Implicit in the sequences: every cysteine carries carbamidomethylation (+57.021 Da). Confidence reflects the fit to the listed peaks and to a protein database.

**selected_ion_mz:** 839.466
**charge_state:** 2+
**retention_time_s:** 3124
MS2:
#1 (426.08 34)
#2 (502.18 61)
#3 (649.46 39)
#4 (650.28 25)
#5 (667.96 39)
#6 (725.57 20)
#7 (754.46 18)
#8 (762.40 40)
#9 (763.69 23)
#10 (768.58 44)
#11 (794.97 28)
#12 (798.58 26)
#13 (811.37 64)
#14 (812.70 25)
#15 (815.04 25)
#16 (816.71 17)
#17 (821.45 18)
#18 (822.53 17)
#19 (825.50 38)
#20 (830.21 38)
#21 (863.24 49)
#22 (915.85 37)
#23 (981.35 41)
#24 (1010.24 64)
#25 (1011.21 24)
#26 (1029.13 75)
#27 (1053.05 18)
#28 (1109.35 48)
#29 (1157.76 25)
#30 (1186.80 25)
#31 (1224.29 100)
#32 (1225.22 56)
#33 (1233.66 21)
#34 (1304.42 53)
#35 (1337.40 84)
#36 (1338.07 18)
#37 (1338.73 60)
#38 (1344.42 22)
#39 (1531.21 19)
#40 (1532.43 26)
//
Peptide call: GIGIIDVM(ox)TLFGAGAVK
Reliability: almost certain
Elemental formula: C76H128N18O22S
Explained intensity: 54%
Bond coverage: 11 of 16
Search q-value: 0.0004
Observed mass: 1676.917 Da
Fragment matches: 502.18 is y6, 762.40 is y8, 863.24 is y9, 1010.24 is y10, 1109.35 is y11, 1224.29 is y12, 1337.40 is y13, 725.57 is y14++, 754.46 is y15++, 667.96 is b7, 815.04 is b8, 1029.13 is b10, 1304.42 is b13, 426.08 is a5, 830.21 is precursor-H2O++, 1225.22 is y12 isotope

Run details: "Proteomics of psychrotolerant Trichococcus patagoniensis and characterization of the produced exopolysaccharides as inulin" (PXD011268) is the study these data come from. The origin of the sample is Trichococcus patagoniensis. Sample conditions: strain: DSM 18806T; material: cells; treatment: growth at 0 °C; extract: French press lysate, in-gel tryptic digest; fraction: gel slice c. The proteins underwent trypsin digestion. Instrument: LTQ Orbitrap (fragmentation by CID). Fragment tolerance: 0.5 m/z.